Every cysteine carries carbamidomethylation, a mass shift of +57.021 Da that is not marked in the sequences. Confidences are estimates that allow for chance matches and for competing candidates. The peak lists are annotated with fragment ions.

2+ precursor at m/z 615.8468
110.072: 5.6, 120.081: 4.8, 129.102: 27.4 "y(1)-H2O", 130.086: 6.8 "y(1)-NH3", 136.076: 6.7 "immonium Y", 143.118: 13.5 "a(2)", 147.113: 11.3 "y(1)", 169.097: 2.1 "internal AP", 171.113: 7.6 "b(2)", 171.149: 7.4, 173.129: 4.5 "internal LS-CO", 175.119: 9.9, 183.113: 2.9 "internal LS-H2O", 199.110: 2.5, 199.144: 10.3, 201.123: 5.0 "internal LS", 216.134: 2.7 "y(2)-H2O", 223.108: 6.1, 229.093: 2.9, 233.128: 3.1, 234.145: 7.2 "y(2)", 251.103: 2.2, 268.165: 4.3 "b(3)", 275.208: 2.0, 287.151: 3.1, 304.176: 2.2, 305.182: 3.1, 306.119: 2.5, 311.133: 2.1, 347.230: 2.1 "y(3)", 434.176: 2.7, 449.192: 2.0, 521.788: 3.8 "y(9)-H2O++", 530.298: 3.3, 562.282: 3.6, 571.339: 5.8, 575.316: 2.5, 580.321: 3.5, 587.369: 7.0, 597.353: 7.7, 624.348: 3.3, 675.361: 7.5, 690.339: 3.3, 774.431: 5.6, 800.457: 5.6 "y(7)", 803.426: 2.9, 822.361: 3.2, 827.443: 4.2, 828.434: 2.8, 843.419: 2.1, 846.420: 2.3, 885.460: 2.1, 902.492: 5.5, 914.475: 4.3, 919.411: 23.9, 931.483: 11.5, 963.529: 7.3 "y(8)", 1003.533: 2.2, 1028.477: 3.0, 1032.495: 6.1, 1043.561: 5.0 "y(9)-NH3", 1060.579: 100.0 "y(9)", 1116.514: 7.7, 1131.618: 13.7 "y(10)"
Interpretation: VAPYERPALSK [0.99]
Modifications: none
Calculated mass: 1229.6768 Da
Precursor error: +1.8 ppm
Cleavages seen: 7 of 10
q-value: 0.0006
Measured neutral mass: 1229.679 Da
Specificity: one end was not made by the enzyme
Residues the ladder does not order: E5-A8

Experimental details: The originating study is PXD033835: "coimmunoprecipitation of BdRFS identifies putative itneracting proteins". The biological material was derived from Brachypodium distachyon. Sample details: material: leaf; health: healthy; extract: co-immunoprecipitation eluate, in-gel trypsin digest. The proteins underwent trypsin digestion. Mass spectrometer: Q Exactive HF. Processing: isotope clusters collapsed and converted to charge 1; other peaks left as measured.